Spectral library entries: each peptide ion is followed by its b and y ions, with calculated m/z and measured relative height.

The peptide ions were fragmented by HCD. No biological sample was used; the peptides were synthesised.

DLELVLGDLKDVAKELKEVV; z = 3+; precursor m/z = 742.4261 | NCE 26
118.086:90 (y1+)
217.155:90 (y2+)
229.118:480 (b2+)
358.161:700 (b3+)
471.245:500 (b4+)
474.292:70 (y4+)
507.813:100 (y9++)
570.313:330 (b5+)
587.376:30 (y5+)
683.397:120 (b6+)
685.916:140 (y12++)
716.419:40 (y6+)
743.430:90 (y13++)
771.940:790 (y14++)
828.483:1000 (y15++)
844.514:40 (y7+)
878.017:830 (y16++)
915.551:50 (y8+)
934.559:480 (y17++)
940.541:180 (b17++)
999.080:380 (y18++)
1005.062:110 (b18++)
1054.596:140 (b19++)
1211.652:50 (b11+)

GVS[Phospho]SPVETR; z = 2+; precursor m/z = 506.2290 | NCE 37
157.097:120 (b2+)
175.119:110 (y1+)
276.167:330 (y2+)
301.169:190 (y5++)
324.096:30 (b3+)
405.209:140 (y3+)
504.278:200 (y4+)
601.330:1000 (y5+)
688.362:220 (y6+)
855.361:20 (y7+)

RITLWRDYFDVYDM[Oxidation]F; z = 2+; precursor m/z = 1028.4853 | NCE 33
166.086:20 (y1+)
270.192:20 (b2+)
313.122:40 (y2+)
371.240:10 (b3+)
428.149:20 (y3+)
471.269:170 (b7++)
484.324:20 (b4+)
552.801:20 (b8++)
591.212:10 (y4+)
626.335:30 (b9++)
670.404:30 (b5+)
683.849:940 (b10++)
733.383:50 (b11++)
814.915:70 (b12++)
826.505:10 (b6+)
872.428:1000 (b13++)
941.532:70 (b7+)
945.946:30 (b14++)

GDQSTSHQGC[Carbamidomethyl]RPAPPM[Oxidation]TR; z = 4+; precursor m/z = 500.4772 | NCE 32
173.056:303 (b2+)
175.119:53 (y1+)
260.631:13 (y4++)
276.167:26 (y2+)
301.114:39 (b3+)
309.157:66 (y5++)
388.146:26 (b4+)
393.202:13 (y7++)
423.202:39 (y3+)
471.253:39 (y8++)
475.228:250 (y12+++)
504.238:250 (y13+++)
520.255:171 (y4+)
537.921:303 (y14+++)
551.268:53 (y9++)
566.931:1000 (y15+++)
579.779:329 (y10++)
609.618:132 (y16+++)
617.308:92 (y5+)
643.808:382 (y11++)
691.797:39 (b13++)
712.338:132 (y12++)
755.854:145 (y13++)
785.397:79 (y7+)
806.378:79 (y14++)
849.894:39 (y15++)

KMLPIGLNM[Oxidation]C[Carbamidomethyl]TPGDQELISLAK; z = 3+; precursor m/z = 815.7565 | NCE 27
147.113:100 (y1+)
218.150:50 (y2+)
373.227:330 (b3+)
418.266:140 (y4+)
507.777:110 (b9++)
531.350:40 (y5+)
583.364:100 (b5+)
585.822:550 (y11++)
636.346:50 (y12++)
644.434:60 (y6+)
753.469:120 (b7+)
773.477:60 (y7+)
867.512:100 (b8+)
901.535:80 (y8+)
1014.547:70 (b9+)
1016.562:90 (y9+)
1037.021:130 (y19++)
1073.584:130 (y10+)
1093.563:50 (y20++)
1170.636:1000 (y11+)
1271.684:80 (y12+)
1275.626:150 (b11+)
1431.715:60 (y13+)

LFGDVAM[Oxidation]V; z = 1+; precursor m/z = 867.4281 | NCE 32
261.160:480 (b2+)
265.122:750 (y2+)
318.181:150 (b3+)
336.159:530 (y3+)
433.208:1000 (b4+)
532.277:320 (b5+)
603.314:310 (b6+)
750.349:160 (b7+)
754.344:140 (y7+)

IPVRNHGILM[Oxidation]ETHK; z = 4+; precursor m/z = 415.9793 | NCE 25
147.113:30 (y1+)
284.172:20 (y2+)
385.219:20 (y3+)
444.264:80 (b8++)
472.747:30 (y8++)
484.258:100 (y12+++)
500.806:30 (b9++)
505.601:10 (b13+++)
514.262:30 (y4+)
516.609:1000 (y13+++)
661.297:30 (y5+)
774.381:50 (y6+)

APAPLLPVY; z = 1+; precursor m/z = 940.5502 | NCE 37
169.097:1000 (b2+)
182.081:50 (y1+)
240.134:480 (b3+)
281.150:260 (y2+)
337.187:420 (b4+)
378.202:740 (y3+)
450.271:590 (b5+)
491.286:150 (y4+)
563.355:170 (b6+)
660.408:10 (b7+)
701.423:30 (y6+)

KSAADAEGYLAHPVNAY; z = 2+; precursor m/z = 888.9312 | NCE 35
182.081:105 (y1+)
216.134:211 (b2+)
253.118:118 (y2+)
287.171:197 (b3+)
358.208:263 (b4+)
367.161:276 (y3+)
447.204:26 (b9++)
466.230:66 (y4+)
473.235:408 (b5+)
503.746:39 (b10++)
539.264:26 (b11++)
544.273:145 (b6+)
563.282:1000 (y5+)
607.794:540 (b12++)
656.320:158 (b13++)
673.315:184 (b7+)
700.341:276 (y6+)
705.854:184 (b14++)
730.337:105 (b8+)
762.876:263 (b15++)
771.378:145 (y7+)
798.394:118 (b16++)
884.462:118 (y8+)
893.400:250 (b9+)
1006.484:224 (b10+)
1047.526:39 (y9+)
1077.521:605 (b11+)
1104.547:145 (y10+)
1214.580:526 (b12+)
1233.590:79 (y11+)
1304.627:79 (y12+)
1419.654:53 (y13+)
1490.691:13 (y14+)